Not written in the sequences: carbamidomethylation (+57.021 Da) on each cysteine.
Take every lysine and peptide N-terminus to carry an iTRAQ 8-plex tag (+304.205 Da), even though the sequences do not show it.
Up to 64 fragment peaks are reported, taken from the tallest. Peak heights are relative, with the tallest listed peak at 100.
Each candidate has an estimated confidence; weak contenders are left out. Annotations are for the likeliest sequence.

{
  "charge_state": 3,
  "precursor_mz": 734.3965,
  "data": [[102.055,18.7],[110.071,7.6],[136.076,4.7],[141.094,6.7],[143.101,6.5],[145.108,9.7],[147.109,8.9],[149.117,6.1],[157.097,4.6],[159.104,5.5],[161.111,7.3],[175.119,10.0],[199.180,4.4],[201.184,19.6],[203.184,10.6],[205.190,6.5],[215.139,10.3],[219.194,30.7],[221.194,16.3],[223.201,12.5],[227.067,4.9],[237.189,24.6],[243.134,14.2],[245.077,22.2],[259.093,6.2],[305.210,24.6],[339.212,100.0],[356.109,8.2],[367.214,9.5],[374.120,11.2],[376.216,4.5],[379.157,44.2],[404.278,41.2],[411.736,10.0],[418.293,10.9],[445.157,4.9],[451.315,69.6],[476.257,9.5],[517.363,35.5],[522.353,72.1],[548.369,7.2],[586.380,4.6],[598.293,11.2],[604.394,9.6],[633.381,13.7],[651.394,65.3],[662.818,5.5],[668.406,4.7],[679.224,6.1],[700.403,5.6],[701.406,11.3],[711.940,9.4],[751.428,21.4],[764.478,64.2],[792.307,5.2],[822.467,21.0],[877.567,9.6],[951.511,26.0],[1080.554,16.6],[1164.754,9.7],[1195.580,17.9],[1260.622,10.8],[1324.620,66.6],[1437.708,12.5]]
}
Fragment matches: 451.315 y1, 522.353 y2, 651.394 y3, 764.478 y4, 877.567 y5, 404.278 b1, 517.363 b2, 604.394 b3, 751.428 b4, 822.467 b5, 951.511 b6, 1080.554 b7, 1195.580 b8, 1324.620 b9, 1437.708 b10, 633.381 y3-H2O, 586.380 b3-H2O, 1260.622 b9-CH4SO, 215.139 internal-Q[Deamidated]I-CO, 227.067 internal-ED-H2O, 243.134 internal-Q[Deamidated]I, 245.077 internal-ED, 259.093 internal-EE, 356.109 internal-EED-H2O, 374.120 internal-EED, 445.157 internal-AEED, 102.055 imm(E), 305.210 tag ion
Proposed peptides: {"VLSM[Oxidation]AEEDQ[Deamidated]ILEAK": "99%"}
Mods: oxidation on M4 and deamidation on Q9
Molecular formula: C81[13C]14H161N21[15N]2O33S
Cleavages seen: 13 of 13
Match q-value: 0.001
Source protein: S1 motif domain-containing protein (PHATRDRAFT_10847, B7FU58)
Location: 104-117

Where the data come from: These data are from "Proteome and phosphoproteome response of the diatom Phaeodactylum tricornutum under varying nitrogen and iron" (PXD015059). This one is from Phaeodactylum tricornutum. Sample details: material: cells. Protease used: trypsin. The spectra were recorded on LTQ Orbitrap Velos.